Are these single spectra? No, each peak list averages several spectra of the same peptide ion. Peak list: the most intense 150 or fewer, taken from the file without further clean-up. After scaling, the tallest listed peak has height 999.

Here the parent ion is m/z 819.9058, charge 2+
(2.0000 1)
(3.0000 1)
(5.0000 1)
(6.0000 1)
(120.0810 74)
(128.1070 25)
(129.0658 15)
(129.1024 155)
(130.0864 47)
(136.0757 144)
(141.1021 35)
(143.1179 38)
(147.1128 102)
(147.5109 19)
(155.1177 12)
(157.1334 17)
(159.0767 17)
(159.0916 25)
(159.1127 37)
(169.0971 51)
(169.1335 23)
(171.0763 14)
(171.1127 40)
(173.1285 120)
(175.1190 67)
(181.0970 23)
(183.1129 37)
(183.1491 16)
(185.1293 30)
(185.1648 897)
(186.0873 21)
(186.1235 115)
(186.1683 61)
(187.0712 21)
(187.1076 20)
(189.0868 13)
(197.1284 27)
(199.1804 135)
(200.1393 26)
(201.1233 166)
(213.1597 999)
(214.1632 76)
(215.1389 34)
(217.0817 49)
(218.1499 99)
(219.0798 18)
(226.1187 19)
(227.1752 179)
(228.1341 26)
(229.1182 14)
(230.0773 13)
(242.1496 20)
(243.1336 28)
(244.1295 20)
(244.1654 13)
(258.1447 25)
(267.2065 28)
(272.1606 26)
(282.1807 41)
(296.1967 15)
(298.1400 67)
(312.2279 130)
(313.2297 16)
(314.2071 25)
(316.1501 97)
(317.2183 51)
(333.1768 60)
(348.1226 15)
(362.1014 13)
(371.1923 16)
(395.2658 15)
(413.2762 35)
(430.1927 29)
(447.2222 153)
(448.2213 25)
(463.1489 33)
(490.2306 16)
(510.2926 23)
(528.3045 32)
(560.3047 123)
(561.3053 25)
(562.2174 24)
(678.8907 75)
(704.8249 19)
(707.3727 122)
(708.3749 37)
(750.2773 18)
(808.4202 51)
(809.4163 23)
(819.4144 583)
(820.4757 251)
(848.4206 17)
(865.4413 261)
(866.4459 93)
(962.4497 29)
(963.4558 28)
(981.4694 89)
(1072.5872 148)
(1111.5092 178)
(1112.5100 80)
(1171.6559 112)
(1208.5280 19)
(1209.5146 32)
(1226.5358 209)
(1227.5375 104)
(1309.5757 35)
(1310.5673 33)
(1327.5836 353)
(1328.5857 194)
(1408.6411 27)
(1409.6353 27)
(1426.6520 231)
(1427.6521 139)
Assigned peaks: y(1) +K (147.1128), y(2) +A (218.1499), y(3) +D (333.1768), y(4) +N (447.2222), y(5) +L (560.3047), y(6) +F (707.3727), y(7) +T (808.4202), y(8) +G (865.4413), y(10) +MD (1111.5092), y(11) +D (1226.5358), y(12) +T (1327.5836), y(13) +V (1426.6520), b(2) +VI (213.1597), b(3) +V (312.2279), b(4) +T (413.2762), b(5) +D (528.3045), y(1)-H2O (129.1024), y(1)-NH3 (130.0864), y(2)-H2O (200.1393), y(2)-NH3 (201.1233), y(3)-NH3 (316.1501), y(4)-NH3 (430.1927), y(8)-NH3 (848.4206), y(9)-H2O (962.4497), y(11)-H2O (1208.5280), y(11)-NH3 (1209.5146), y(12)-H2O (1309.5757), y(13)-H2O (1408.6411), y(13)-H2O²⁺ (704.8249), b(4)-H2O (395.2658), b(5)-H2O (510.2926), a(2) (185.1648), int(GT) (159.0767), int(DA) (187.0712), int(TD-CO) (189.0868), int(TD) (217.0817), int(LN) (228.1341), int(ND) (230.0773), int(IVT-H2O) (296.1967), int(IVT) (314.2071), int(TDM) (348.1226), int(DMD) (362.1014), int(TDMD) (463.1489), int(FLND) (490.2306), immonium F (120.0810), a(2) iso1 (186.1683), b(2) iso1 (214.1632), b(3) iso1 (313.2297), y(4) iso1 (448.2213), y(5) iso1 (561.3053), y(6) iso1 (708.3749), y(7) iso1 (809.4163), y(8) iso1 (866.4459), y(9)-H2O iso1 (963.4558), y(10) iso1 (1112.5100), y(11) iso1 (1227.5375), y(12)-H2O iso1 (1310.5673), y(12) iso1 (1328.5857), y(13)-H2O iso1 (1409.6353), y(13) iso1 (1427.6521)
Interpretation: VIVTDMDGTFLNDAK
How sure: 0.99
Share of listed intensity explained: 67% | Backbone bonds with an ion: 12 of 14 | Organism: Escherichia coli | Order not shown by the fragments: V1-I2, M6-D7

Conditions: The sample under study is from Escherichia coli. Fragmentation = HCD.